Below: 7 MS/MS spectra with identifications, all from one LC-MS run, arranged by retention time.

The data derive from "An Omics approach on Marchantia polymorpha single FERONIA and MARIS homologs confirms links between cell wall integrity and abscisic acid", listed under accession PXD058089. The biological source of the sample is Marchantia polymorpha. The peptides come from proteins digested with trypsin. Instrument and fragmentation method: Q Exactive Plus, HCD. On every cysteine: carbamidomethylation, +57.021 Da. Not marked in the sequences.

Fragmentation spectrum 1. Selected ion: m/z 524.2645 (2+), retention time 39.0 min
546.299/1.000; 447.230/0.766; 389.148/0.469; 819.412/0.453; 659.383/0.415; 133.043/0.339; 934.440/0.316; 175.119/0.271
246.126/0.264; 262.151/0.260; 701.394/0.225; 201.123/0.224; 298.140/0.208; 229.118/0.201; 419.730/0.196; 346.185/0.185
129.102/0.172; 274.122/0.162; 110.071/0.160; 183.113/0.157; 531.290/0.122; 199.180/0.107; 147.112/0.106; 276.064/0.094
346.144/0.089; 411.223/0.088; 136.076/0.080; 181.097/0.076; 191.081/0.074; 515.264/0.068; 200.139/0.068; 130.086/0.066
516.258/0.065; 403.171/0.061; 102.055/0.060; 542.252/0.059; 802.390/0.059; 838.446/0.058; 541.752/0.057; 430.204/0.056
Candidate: LDCLVTGNR (prob. 0.99)
Calculated mass: 1046.5179 Da; Residues whose order the peaks leave open: G7-N8
Annotation: 133.043 immonium C(cam) | 175.119 y1 | 201.123 a2 | 229.118 b2 | 246.126 CL-CO internal | 274.122 CL internal | 276.064 DC internal | 346.185 y3 | 389.148 b3 | 430.204 y4-NH3 | 447.230 y4 | 515.264 parent-H2O++ | 546.299 y5 | 659.383 y6 | 802.390 y7-NH3 | 819.412 y7 | 934.440 y8

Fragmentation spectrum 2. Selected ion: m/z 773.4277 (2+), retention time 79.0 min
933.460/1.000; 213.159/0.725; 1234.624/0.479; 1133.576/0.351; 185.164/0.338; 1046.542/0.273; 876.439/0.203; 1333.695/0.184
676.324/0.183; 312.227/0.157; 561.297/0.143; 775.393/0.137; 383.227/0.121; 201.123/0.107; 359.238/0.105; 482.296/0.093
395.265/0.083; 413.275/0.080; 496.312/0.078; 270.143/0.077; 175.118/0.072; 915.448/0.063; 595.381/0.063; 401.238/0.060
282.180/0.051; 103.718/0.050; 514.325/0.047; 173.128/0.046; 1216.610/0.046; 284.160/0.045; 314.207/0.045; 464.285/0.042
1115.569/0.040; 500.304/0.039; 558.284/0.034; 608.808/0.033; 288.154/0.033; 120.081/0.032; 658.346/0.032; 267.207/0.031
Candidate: VLVTSLGTVDSDALR (prob. 0.99)
Calculated mass: 1544.8410 Da; Residues whose order the peaks leave open: V1-L2, S11-D12, A13-L14
Annotation: 173.128 VT-CO internal | 175.118 y1 | 185.164 a2 | 201.123 VT internal | 213.159 b2 | 270.143 VTS-H2O internal | 288.154 VTS internal | 312.227 b3 | 314.207 LVT internal | 359.238 y3 | 395.265 b4-H2O | 401.238 LVTS internal | 413.275 b4 | 482.296 b5-H2O | 500.304 b5 | 558.284 y11-H2O++ | 561.297 y5 | 595.381 b6-H2O | 608.808 y12-H2O++ | 658.346 y13-H2O++ | 676.324 y6 | 775.393 y7 | 876.439 y8 | 915.448 y9-H2O | 933.460 y9 | 1046.542 y10 | 1115.569 y11-H2O | 1133.576 y11 | 1216.610 y12-H2O | 1234.624 y12 | 1333.695 y13

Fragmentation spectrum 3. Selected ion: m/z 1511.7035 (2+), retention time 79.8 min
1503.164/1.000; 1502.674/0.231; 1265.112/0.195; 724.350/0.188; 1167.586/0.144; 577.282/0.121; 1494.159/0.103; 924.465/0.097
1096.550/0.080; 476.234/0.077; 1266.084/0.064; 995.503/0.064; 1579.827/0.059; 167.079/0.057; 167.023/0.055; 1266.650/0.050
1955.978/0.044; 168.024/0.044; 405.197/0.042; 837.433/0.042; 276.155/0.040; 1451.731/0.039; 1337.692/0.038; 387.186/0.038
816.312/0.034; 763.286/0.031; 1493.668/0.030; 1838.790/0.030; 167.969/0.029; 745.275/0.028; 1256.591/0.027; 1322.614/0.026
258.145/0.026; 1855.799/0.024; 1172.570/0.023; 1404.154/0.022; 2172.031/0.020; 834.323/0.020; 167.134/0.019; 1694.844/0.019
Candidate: QSYDGQTASEGGFDKNAVATASIFTAEEK (prob. 0.99)
Calculated mass: 3021.3840 Da; Residues whose order the peaks leave open: Q1-S2, G5-Q6, T7-A8, S9-E10, G11-F13, E28-K29
Annotation: 258.145 y2-H2O | 276.155 y2 | 387.186 y3-H2O | 405.197 y3 | 476.234 y4 | 577.282 y5 | 724.350 y6 | 763.286 b7-NH3 | 834.323 b8-NH3 | 837.433 y7 | 924.465 y8 | 995.503 y9 | 1096.550 y10 | 1167.586 y11 | 1172.570 y23++ | 1256.591 y25-NH3++ | 1265.112 y25++ | 1266.650 y12 | 1322.614 y26++ | 1337.692 y13 | 1404.154 y27++ | 1451.731 y14 | 1579.827 y15 | 1694.844 y16 | 1838.790 b18-NH3 | 1855.799 b18 | 1955.978 y19 | 2172.031 y21

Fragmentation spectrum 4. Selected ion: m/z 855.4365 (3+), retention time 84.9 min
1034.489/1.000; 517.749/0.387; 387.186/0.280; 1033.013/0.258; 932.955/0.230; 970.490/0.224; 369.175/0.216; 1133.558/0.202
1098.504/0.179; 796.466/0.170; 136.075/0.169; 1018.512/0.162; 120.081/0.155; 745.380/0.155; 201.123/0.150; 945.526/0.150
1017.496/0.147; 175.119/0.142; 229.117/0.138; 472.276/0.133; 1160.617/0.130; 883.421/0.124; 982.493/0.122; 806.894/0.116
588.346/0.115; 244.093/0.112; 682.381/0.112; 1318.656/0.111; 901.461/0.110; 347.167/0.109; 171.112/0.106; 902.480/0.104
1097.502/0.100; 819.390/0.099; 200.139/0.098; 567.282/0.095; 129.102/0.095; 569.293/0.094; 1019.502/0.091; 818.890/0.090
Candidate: LGSEITVVEFGDAIVPSM[+15.9949]DGEVRK (prob. 0.99)
Calculated mass: 2563.2840 Da; Residues whose order the peaks leave open: L1-G2, S3-E4, E9-A13, P16-D19, G20-K24
Annotation: 120.081 immonium F | 129.102 y1-H2O | 171.112 b2 | 201.123 TV internal | 229.117 VE internal | 244.093 GDA internal | 369.175 b4-H2O | 387.186 b4 | 517.749 y9++ | 567.282 y10++ | 588.346 y5 | 682.381 b7-H2O | 883.421 y16++ | 932.955 y17++ | 970.490 y9-CH4SO | 982.493 y18++ | 1033.013 y19++ | 1034.489 y9 | 1133.558 y10 | 1318.656 b13

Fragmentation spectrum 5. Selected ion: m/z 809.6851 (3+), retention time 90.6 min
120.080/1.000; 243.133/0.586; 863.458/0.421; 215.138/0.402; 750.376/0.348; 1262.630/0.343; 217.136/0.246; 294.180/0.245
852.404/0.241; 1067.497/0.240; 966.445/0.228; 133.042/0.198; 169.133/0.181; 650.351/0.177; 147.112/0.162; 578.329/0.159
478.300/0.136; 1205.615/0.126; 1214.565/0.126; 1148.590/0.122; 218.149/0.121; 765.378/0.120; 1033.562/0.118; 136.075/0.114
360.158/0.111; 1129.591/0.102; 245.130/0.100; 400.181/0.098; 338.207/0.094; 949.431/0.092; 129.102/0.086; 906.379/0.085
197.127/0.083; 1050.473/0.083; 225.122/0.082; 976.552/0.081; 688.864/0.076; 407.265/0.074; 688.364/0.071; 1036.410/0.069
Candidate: LMDFNNGNFCFTNSDGDAIFK (prob. 0.99)
Calculated mass: 2426.0307 Da; Residues whose order the peaks leave open: L1-M2, F4-N8, F9-C10, G16-D17
Annotation: 120.080 immonium F | 129.102 y1-H2O | 133.042 immonium C(cam) | 147.112 y1 | 217.136 a2 | 245.130 b2 | 294.180 y2 | 360.158 b3 | 407.265 y3 | 478.300 y4 | 650.351 y6 | 765.378 y7 | 852.404 y8 | 906.379 b8 | 949.431 y9-NH3 | 966.445 y9 | 1036.410 b9-NH3 | 1050.473 y10-NH3 | 1067.497 y10 | 1214.565 y11

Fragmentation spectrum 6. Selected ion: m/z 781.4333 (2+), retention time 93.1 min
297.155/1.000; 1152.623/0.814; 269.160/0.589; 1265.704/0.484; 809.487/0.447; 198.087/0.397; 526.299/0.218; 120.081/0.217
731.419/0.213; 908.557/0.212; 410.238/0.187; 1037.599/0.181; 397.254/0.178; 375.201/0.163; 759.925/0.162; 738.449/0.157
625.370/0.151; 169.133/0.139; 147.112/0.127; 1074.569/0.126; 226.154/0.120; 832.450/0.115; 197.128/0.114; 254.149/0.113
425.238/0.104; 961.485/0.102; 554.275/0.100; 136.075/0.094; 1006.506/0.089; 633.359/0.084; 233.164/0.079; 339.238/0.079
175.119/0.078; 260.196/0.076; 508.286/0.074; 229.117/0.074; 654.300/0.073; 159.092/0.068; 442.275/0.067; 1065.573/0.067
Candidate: LFNIIEPDVAVFGK (prob. 0.90)
Calculated mass: 1560.8552 Da; Residues whose order the peaks leave open: L1-N3, P7-G13
Annotation: 120.081 immonium F | 147.112 y1 | 233.164 a2 | 375.201 b3 | 832.450 y8 | 961.485 y9 | 1074.569 y10

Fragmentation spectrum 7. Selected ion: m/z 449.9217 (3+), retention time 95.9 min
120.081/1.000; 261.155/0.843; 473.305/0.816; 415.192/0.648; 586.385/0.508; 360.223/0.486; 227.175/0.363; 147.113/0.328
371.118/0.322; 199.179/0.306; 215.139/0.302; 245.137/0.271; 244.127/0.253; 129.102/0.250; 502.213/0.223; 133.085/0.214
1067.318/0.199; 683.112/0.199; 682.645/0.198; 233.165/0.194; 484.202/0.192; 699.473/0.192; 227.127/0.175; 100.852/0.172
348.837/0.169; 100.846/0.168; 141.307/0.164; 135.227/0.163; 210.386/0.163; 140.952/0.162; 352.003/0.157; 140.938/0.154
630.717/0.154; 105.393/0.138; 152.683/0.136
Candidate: DGDTLFLILVNK (prob. 0.99)
Calculated mass: 1346.7446 Da; Residues whose order the peaks leave open: D1-L5
Annotation: 120.081 immonium F | 129.102 y1-H2O | 147.113 y1 | 199.179 LI-CO internal | 215.139 TL internal | 227.175 LI internal | 244.127 y2-NH3 | 261.155 y2 | 360.223 y3 | 371.118 b4-H2O | 473.305 y4 | 484.202 b5-H2O | 502.213 b5 | 586.385 y5 | 699.473 y6